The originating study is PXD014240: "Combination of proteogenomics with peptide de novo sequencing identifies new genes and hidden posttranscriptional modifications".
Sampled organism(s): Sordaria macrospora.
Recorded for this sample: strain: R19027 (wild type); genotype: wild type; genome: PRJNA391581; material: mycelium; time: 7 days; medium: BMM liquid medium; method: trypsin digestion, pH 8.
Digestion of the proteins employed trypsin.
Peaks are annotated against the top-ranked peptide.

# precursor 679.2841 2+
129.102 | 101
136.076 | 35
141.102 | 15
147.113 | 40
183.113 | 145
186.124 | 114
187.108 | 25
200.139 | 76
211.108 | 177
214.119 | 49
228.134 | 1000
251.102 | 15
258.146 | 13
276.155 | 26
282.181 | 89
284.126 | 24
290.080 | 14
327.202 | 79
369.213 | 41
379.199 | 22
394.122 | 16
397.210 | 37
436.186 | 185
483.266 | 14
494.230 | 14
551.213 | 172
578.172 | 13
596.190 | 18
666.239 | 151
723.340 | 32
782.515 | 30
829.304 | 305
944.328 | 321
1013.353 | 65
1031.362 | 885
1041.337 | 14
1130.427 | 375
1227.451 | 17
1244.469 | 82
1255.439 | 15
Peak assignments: y1-H2O (129.102), imm(Y) (136.076), y1 (147.113), int(NV-CO) (186.124), int(VS) (187.108), a2 (200.139), b2-NH3 (211.108), int(NV) (214.119), b2 (228.134), y2-H2O (258.146), y2 (276.155), int(C[Carbamidomethyl]E) (290.080), b3 (327.202), int(DYN[Deamidated]) (394.122), b4-NH3 (397.210), y3 (436.186), y4 (551.213), y5 (666.239), y6 (829.304), y7 (944.328), y8-H2O (1013.353), y8 (1031.362), y9 (1130.427), y10-NH3 (1227.451), y10 (1244.469)
Best match: LNVSDYN[Deamidated]DC[Carbamidomethyl]EK
Posterior probability: 99%
Formula: C55H84N14O24S | Bond coverage: 10 of 10 | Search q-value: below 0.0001 | Protein match: L-xylulose reductase (SMACR_05842, A0A8S8ZL83) | Protein positions: 83-93 | Species: Sordaria macrospora | Neutral mass: 1356.554 Da | Stretches of unproven order: none